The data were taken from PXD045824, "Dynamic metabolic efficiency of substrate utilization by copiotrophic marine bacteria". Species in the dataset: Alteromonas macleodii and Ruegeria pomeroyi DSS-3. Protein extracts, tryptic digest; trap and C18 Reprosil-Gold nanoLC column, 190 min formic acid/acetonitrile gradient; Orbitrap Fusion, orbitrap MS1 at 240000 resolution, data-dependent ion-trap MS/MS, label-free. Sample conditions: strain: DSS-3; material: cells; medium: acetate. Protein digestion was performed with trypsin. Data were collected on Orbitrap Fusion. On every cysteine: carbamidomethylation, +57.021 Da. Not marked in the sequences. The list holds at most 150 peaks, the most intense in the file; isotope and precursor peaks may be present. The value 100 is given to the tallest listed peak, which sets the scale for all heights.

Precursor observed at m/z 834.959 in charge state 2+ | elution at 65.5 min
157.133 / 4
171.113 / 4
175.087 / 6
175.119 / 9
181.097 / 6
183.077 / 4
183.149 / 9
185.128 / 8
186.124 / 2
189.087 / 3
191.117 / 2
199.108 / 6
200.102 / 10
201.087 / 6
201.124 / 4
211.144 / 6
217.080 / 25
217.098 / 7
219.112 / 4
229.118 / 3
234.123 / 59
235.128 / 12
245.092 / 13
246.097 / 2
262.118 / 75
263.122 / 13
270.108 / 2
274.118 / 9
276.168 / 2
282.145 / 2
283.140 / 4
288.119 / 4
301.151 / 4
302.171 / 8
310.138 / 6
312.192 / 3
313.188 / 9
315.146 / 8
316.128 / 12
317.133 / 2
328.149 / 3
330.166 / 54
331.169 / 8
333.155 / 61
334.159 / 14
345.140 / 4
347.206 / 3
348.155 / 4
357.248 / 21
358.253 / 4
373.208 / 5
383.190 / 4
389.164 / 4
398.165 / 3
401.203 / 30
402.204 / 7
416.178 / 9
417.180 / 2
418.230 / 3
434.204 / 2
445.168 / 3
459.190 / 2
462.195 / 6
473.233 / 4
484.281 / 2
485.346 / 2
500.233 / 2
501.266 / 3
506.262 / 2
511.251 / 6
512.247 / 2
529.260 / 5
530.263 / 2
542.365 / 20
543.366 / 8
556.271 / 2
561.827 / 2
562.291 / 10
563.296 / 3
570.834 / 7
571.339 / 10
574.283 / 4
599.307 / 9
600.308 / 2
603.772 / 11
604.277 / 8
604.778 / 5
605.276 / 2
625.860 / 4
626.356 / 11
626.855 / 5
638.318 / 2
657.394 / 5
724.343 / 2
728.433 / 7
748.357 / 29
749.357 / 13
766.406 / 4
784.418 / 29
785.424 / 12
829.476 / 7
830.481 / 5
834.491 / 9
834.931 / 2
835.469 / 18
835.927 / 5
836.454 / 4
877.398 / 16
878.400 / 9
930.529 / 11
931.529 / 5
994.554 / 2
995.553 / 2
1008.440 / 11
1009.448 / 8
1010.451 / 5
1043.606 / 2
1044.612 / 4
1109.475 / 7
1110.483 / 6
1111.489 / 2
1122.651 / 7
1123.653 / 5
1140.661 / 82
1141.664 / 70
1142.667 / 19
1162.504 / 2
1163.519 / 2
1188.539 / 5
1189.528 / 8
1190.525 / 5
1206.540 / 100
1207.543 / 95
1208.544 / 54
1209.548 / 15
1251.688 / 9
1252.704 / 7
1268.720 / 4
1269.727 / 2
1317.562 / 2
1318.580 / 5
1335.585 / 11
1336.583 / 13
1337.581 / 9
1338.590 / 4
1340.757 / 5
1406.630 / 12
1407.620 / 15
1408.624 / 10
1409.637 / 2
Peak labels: 357.248 = y3 +PLK | 485.346 = y4 +K | 542.365 = y5 +G | 657.394 = y6 +D | 728.433 = y7 +A | 829.476 = y8 +T | 930.529 = y9 +T | 1043.606 = y10 +L | 1140.661 = y11 +P | 570.834 = y11 2+ | 1268.720 = y12 +Q | 217.080 = b2 +TD | 330.166 = b3 +I | 401.203 = b4 +A | 529.260 = b5 +Q | 1122.651 = y11-H2O | 561.827 = y11-H2O 2+ | 1251.688 = y12-NH3 | 625.860 = y12-H2O 2+ | 626.356 = y12-NH3 2+ | 383.190 = b4-H2O | 511.251 = b5-H2O | 189.087 = a2 | 302.171 = a3 | 373.208 = a4 | 501.266 = a5 | 270.108 = int TAD-H2O | 288.119 = int TAD | 301.151 = int DGK | 312.192 = int PLT | 313.188 = int IAQ | 345.140 = int TADG | 389.164 = int TTAD | 599.307 = int PLTTAD | 331.169 = b3 iso1 | 358.253 = y3 iso1 | 402.204 = b4 iso1 | 530.263 = b5 iso1 | 543.366 = y5 iso1 | 600.308 = int PLTTAD iso1 | 626.855 = y12-NH3 2+ iso1 | 830.481 = y8 iso1 | 931.529 = y9 iso1 | 1123.653 = y11-H2O iso1 | 1141.664 = y11 iso1 | 1142.667 = y11 iso2 | 1269.727 = y12 iso1
Peptide: TDIAQPLTTADGKPLK
Confidence: secure, 99%
Molecular formula: C73H125N19O25; Matched intensity: 33%; Backbone bonds with an ion: 12 of 15; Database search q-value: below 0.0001; Stretches of unproven order: T1-D2, P14-K16
Another precursor seems to contribute: NFAEPTMEGETNATR (2+, m/z 834.37): 175.119 = y1 | 262.118 = b2 | 276.168 = y2 | 333.155 = b3 | 347.206 = y3 | 462.195 = b4 | 562.291 = y5 | 748.357 = y7 | 877.398 = y8 | 1008.440 = y9 | 1206.540 = y11 | 1335.585 = y12